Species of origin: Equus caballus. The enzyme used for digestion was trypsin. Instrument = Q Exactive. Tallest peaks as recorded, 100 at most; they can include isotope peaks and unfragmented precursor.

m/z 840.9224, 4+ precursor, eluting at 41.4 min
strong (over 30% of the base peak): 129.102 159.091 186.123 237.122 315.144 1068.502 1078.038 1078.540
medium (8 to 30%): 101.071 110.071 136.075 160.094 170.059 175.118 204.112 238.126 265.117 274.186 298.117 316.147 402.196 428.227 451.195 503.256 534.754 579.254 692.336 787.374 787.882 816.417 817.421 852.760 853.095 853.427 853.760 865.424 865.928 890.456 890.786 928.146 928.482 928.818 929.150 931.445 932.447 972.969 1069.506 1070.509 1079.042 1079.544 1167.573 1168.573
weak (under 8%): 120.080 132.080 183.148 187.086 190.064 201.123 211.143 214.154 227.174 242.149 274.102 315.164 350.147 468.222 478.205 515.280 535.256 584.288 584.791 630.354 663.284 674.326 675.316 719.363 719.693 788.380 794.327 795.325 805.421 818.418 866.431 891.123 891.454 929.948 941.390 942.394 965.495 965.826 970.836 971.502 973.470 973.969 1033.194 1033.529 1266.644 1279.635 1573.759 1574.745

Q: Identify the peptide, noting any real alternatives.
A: TYWQLLSEGKPLSQGVGSYVVHDGENLEVR (99%)

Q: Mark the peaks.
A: 175.118 = y1, 274.186 = y2, 630.354 = y5, 816.417 = y7, 931.445 = y8, 1068.502 = y9, 534.754 = y9^2, 1167.573 = y10, 584.288 = y10^2, 1266.644 = y11, 1573.759 = y14, 787.374 = y14^2, 865.424 = y16^2, 972.969 = y18^2, 1078.038 = y20^2, 852.760 = y24^3, 890.456 = y25^3, 928.146 = y26^3, 970.836 = y27^3, 265.117 = b2, 451.195 = b3, 579.254 = b4, 692.336 = b5, 805.421 = b6, 674.326 = b5-18, 675.316 = b5-17, 237.122 = a2, 183.148 = internal PL-28, 186.123 = internal GK, 201.123 = internal LS, 211.143 = internal PL, 214.154 = internal QL-28, 227.174 = internal LL, 242.149 = internal QL, 274.102 = internal SEG, 315.144 = internal WQ, 315.164 = internal EGK, 350.147 = internal YW, 402.196 = internal SEGK, 428.227 = internal WQL, 478.205 = internal YWQ, 101.071 = imm Q, 110.071 = imm H, 136.075 = imm Y, 159.091 = imm W, 160.094 = imm W iso1, 238.126 = a2 iso1, 316.147 = internal WQ iso1, 535.256 = y9^2 iso1, 584.791 = y10^2 iso1, 787.882 = y14^2 iso1, 788.380 = y14^2 iso2, 817.421 = y7 iso1, 818.418 = y7 iso2, 853.095 = y24^3 iso1, 853.427 = y24^3 iso2, 853.760 = y24^3 iso3, 865.928 = y16^2 iso1, 866.431 = y16^2 iso2, 890.786 = y25^3 iso1, 891.123 = y25^3 iso2, 891.454 = y25^3 iso3, 928.482 = y26^3 iso1, 928.818 = y26^3 iso2, 929.150 = y26^3 iso3, 932.447 = y8 iso1, 973.470 = y18^2 iso1, 973.969 = y18^2 iso2, 1069.506 = y9 iso1, 1070.509 = y9 iso2, 1078.540 = y20^2 iso1, 1079.042 = y20^2 iso2, 1079.544 = y20^2 iso3, 1168.573 = y10 iso1